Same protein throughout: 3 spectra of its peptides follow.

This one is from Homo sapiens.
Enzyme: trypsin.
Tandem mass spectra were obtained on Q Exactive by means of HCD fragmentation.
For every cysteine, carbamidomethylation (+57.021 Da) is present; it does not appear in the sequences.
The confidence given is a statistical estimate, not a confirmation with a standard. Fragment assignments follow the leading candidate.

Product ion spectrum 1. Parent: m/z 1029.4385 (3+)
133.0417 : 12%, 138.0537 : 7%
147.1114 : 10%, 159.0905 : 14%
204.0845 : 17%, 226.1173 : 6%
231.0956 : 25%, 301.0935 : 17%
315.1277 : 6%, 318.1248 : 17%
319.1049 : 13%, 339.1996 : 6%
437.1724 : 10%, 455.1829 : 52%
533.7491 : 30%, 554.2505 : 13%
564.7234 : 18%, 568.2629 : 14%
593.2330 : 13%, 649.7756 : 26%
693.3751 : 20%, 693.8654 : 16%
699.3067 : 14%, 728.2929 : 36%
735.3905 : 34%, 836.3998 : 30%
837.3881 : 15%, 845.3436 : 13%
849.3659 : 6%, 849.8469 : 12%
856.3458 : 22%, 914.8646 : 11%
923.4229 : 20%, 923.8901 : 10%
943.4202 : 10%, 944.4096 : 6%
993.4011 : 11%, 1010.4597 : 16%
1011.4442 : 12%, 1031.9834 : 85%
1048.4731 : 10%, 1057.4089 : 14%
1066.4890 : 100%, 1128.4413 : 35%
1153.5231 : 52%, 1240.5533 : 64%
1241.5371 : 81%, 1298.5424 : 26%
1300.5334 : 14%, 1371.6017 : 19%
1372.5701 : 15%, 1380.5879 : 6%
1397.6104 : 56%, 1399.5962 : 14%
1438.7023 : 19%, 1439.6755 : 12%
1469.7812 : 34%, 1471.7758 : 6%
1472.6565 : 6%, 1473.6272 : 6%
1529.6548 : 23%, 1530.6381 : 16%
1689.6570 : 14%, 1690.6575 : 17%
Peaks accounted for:
  231.0956 y2
  318.1248 y3
  455.1829 y4
  568.2629 y5
  728.2929 y6
  856.3458 y7
  1066.4890 y9
  533.7491 y9++
  1153.5231 y10
  1240.5533 y11
  1371.6017 y12
  1472.6565 y13
  1529.6548 y14
  1689.6570 y15
  845.3436 y15++
  1057.4089 b9
  1128.4413 b10
  564.7234 b10++
  1241.5371 b11
  1298.5424 b12
  649.7756 b12++
  1397.6104 b13
  699.3067 b13++
  923.8901 b17++
  437.1724 y4-H2O
  1048.4731 y9-H2O
  1380.5879 b13-NH3
  849.3659 b16-H2O++
  849.8469 b16-NH3++
  914.8646 b17-H2O++
  301.0935 internal CGT-H2O
  319.1049 internal CGT
  339.1996 internal PLQ
  133.0417 immonium C(cam)
  159.0905 immonium W
  1690.6575 y15 13C
Proposed sequence: GWDAHTTCQALGVCGTMSSPLQCIHSPD
Confidence: 99%

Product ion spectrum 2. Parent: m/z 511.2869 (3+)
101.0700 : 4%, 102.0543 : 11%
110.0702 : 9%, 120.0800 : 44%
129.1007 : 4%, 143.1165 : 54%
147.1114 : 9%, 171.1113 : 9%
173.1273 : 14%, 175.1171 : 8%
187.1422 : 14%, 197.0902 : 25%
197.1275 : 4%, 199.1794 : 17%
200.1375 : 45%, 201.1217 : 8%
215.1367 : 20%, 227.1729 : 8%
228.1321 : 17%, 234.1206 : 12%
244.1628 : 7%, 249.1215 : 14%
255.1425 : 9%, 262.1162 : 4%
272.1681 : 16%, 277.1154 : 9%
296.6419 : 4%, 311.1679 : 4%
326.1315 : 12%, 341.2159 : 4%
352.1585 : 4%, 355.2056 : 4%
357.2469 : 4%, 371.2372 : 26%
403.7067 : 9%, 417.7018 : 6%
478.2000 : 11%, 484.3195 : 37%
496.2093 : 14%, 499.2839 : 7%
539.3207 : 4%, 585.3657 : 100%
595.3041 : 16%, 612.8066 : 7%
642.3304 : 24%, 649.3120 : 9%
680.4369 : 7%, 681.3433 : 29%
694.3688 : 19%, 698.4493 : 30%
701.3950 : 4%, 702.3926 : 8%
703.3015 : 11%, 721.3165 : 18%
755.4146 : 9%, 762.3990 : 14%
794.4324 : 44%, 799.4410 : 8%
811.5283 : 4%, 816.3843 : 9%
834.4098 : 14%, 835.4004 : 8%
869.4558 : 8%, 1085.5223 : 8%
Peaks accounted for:
  175.1171 y1
  272.1681 y2
  371.2372 y3
  484.3195 y4
  585.3657 y5
  698.4493 y6
  811.5283 y7
  496.2093 b4
  721.3165 b6
  834.4098 b7
  417.7018 b7++
  255.1425 y2-NH3
  680.4369 y6-H2O
  341.2159 y6-NH3++
  478.2000 b4-H2O
  703.3015 b6-H2O
  352.1585 b6-H2O++
  816.3843 b7-H2O
  102.0543 a1
  101.0700 immonium Q
  110.0702 immonium H
Proposed sequence: EQHTPQLLTLVPR
Confidence: 99%

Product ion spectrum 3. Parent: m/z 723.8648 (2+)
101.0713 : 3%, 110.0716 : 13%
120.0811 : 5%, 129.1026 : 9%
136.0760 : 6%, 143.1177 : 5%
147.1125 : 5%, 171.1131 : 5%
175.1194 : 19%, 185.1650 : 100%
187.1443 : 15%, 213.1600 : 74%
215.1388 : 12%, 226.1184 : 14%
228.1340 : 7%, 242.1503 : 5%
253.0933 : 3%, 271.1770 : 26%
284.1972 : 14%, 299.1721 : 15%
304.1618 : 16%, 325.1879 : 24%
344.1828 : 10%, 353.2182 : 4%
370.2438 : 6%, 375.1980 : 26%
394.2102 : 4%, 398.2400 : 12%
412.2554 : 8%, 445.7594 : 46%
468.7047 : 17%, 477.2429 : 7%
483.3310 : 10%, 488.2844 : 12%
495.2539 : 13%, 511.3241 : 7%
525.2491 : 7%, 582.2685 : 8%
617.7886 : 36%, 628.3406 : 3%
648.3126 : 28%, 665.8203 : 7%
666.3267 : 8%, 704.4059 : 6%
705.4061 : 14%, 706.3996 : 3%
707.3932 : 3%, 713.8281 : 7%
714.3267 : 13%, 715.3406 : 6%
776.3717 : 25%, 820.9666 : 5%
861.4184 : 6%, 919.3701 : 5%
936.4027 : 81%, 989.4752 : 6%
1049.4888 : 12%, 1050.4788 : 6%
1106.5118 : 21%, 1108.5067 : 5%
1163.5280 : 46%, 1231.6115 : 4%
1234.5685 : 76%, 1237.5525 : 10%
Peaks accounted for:
  175.1194 y1
  304.1618 y2
  375.1980 y3
  488.2844 y4
  648.3126 y5
  776.3717 y6
  936.4027 y7
  468.7047 y7++
  1049.4888 y8
  525.2491 y8++
  1106.5118 y9
  1163.5280 y10
  582.2685 y10++
  1234.5685 y11
  617.7886 y11++
  213.1600 b2
  284.1972 b3
  398.2400 b5
  511.3241 b6
  919.3701 y7-NH3
  185.1650 a2
  370.2438 a5
  483.3310 a6
  143.1177 internal VA-CO
  171.1131 internal VA
  228.1340 internal VAG
  299.1721 internal AGGI
  101.0713 immonium Q
Proposed sequence: LVAGGICQCLAER
Confidence: 99%

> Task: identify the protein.
Pulmonary surfactant-associated protein B (SFTPB, P07988).

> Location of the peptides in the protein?
LVAGGICQCLAER (240-252), EQHTPQLLTLVPR (340-352), GWDAHTTCQALGVCGTMSSPLQCIHSPD (353-380).

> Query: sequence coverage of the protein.
They account for 54 of the protein's 381 residues (14%).